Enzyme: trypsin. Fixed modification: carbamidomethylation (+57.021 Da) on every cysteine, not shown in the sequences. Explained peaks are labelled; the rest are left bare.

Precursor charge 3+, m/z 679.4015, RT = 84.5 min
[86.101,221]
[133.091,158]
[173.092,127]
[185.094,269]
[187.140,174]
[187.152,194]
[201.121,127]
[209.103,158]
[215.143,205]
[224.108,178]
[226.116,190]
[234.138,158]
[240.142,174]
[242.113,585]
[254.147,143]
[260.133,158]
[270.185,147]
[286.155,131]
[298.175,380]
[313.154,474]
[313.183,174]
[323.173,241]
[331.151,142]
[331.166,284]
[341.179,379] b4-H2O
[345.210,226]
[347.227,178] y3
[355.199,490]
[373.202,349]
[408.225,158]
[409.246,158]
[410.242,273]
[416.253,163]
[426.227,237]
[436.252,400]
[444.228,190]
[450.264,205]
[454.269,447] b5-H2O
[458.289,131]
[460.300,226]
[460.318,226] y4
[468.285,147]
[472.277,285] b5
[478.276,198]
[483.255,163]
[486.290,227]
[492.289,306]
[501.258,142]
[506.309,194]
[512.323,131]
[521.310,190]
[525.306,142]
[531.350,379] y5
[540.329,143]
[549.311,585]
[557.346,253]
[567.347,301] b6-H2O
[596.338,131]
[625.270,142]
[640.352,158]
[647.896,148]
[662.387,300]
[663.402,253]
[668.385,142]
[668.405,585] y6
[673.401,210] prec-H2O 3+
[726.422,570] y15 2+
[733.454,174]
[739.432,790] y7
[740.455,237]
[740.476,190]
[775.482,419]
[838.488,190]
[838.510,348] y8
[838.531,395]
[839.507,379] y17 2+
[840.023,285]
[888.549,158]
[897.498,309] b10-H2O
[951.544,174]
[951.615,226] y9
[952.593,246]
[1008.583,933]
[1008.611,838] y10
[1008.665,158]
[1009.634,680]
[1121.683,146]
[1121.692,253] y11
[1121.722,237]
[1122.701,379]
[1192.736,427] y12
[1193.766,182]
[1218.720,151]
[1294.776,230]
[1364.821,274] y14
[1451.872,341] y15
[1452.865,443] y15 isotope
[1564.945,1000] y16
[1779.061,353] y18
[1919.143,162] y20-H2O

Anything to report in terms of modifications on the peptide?
None.

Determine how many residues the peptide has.
It contains 21 residues.

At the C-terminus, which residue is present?
Residue: lysine (K).

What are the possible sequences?
VGTTLLSATAIGIVAHALLSK (0.99)

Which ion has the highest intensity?
m/z 1564.945 is identified as y16, representing the last 16 residues (LSATAIGIVAHALLSK), charge 1+.

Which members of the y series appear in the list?
y3, y4, y5, y6, y7, y8, y9, y10, y11, y12, y14, y15, y16, y17 and y18.